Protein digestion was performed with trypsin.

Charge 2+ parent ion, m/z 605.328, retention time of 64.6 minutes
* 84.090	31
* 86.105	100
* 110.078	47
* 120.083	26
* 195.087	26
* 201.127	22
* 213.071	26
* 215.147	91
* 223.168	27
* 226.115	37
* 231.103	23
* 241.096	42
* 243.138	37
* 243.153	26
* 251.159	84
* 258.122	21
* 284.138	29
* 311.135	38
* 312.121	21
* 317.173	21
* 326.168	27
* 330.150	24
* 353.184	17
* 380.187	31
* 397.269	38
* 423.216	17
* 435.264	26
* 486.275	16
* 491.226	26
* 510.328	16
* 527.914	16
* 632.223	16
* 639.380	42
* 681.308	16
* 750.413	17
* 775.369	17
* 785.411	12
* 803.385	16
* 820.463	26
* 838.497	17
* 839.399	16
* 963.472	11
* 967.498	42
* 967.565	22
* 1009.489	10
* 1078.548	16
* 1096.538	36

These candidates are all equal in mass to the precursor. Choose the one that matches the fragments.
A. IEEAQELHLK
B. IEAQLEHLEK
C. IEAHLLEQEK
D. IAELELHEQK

IEEAQELHLK, listed as A.

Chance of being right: 99%
Annotation:
215.147: a2
243.138: b2
380.187: ELH internal
397.269: y3
510.328: y4
639.380: y5
750.413: y6-NH3
820.463: y7-H2O
838.497: y7
967.498: y8
1078.548: y9-H2O
1096.538: y9